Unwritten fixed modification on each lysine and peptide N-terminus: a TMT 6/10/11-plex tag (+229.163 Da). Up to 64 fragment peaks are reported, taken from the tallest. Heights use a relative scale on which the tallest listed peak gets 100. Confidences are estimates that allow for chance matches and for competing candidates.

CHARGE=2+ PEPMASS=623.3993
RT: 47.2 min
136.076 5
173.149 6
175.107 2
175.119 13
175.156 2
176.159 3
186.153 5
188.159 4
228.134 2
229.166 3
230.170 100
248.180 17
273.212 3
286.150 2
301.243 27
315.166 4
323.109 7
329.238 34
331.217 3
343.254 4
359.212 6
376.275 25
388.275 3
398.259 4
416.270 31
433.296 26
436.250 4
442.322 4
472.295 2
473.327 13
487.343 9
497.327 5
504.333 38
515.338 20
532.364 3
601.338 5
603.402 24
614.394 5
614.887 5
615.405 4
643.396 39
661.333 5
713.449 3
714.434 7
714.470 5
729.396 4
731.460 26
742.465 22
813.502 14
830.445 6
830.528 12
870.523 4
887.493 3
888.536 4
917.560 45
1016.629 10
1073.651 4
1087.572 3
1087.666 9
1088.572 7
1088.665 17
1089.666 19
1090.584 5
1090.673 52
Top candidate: VSVQVAGK - confident
PTMs: only the fixed ones
Formula: C50[13C]8H102N12[15N]2O15
Calculated monoisotopic mass: 1244.7858 Da
Cleavages seen: 7 of 7
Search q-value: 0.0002
Protein match: GH20109p (Dmel\CG8560, Q961J8)
Residues: 144-151
Taxon: Drosophila melanogaster
Measured neutral mass: 1244.784 Da
Ion assignments: y1+ = 376.275, y2+ = 433.296, y3+ = 504.333, y4+ = 603.402, y5+ = 731.460, y6+ = 830.528, y7+ = 917.560, b1+ = 329.238, b2+ = 416.270, b3+ = 515.338, b4+ = 643.396, b5+ = 742.465, b6+ = 813.502, b7+ = 870.523, y5-NH3+ = 714.434, b2-H2O+ = 398.259, b3-H2O+ = 497.327, a1+ = 301.243, a2+ = 388.275, a3+ = 487.343, a4+ = 615.405, a5+ = 714.470, precursor-H2O++ = 614.394, precursor-NH3++ = 614.887, int. VQ = 228.134, int. SVQ = 315.166, cleaved tag = 230.170

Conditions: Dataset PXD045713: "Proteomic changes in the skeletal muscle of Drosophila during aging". Source species: Drosophila melanogaster. Conditions of this sample: run type: fraction series; strain: w1118; material: thorax (skeletal muscle), male; mixed conditions: age 1 week and 8 weeks; fraction: 1. Enzymatic digestion was performed using trypsin. Acquisition details: instrument Orbitrap Fusion, fragmentation HCD.